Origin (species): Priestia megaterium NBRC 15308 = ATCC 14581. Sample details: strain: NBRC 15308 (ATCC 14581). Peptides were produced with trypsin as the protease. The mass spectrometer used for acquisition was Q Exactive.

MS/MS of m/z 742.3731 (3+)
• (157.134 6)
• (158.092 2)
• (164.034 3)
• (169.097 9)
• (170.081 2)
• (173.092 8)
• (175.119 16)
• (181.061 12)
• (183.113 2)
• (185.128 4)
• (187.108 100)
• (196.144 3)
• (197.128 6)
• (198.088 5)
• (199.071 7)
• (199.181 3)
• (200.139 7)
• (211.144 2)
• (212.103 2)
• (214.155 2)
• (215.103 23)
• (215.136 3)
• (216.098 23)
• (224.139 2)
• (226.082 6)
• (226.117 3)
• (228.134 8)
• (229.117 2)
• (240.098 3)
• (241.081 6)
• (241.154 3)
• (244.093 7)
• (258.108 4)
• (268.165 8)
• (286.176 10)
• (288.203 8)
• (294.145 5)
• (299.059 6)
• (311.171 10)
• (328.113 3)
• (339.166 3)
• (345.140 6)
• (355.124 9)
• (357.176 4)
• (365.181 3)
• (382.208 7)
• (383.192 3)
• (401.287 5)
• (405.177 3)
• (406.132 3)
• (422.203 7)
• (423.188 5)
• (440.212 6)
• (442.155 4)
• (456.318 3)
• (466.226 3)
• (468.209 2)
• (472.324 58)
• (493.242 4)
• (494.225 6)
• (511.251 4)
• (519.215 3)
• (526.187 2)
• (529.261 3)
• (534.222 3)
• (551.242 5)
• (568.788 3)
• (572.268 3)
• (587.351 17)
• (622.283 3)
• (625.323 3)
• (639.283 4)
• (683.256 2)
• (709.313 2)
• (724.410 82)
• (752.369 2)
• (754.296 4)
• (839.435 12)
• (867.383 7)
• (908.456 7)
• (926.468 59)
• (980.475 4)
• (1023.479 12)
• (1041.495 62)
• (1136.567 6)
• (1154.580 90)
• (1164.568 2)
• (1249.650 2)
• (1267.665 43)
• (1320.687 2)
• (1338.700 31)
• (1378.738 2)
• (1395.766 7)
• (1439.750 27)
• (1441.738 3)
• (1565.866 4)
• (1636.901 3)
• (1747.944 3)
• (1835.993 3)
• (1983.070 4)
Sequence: DVSQENLTAILDSDHDAILR (0.99)
Mods: none | Chemical formula: C93H153N27O36 | Intensity explained: 76% | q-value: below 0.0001 | Taxon: Priestia megaterium | Measured neutral mass: 2224.097 Da
Labelled peaks: [(175.119, "y1"), (288.203, "y2"), (401.287, "y3"), (472.324, "y4"), (587.351, "y5"), (724.410, "y6"), (839.435, "y7"), (926.468, "y8"), (1041.495, "y9"), (1154.580, "y10"), (1267.665, "y11"), (1338.700, "y12"), (1439.750, "y13"), (215.103, "b2"), (158.092, "y1-17"), (908.456, "y8-18"), (1023.479, "y9-18"), (1136.567, "y10-18"), (568.788, "y10-18(2+)"), (1249.650, "y11-18"), (1320.687, "y12-18"), (187.108, "a2"), (157.134, "AI-28 internal"), (173.092, "TA internal"), (185.128, "AI internal"), (198.088, "SQ-18 internal"), (200.139, "NL-28 internal"), (216.098, "SQ internal"), (226.082, "EN-18 internal"), (228.134, "NL internal"), (229.117, "LD internal"), (240.098, "QE-18 internal"), (244.093, "EN internal"), (258.108, "QE internal"), (268.165, "LTA-18 internal"), (286.176, "LTA internal"), (339.166, "ENL-18 internal"), (345.140, "SQE internal"), (357.176, "ENL internal")]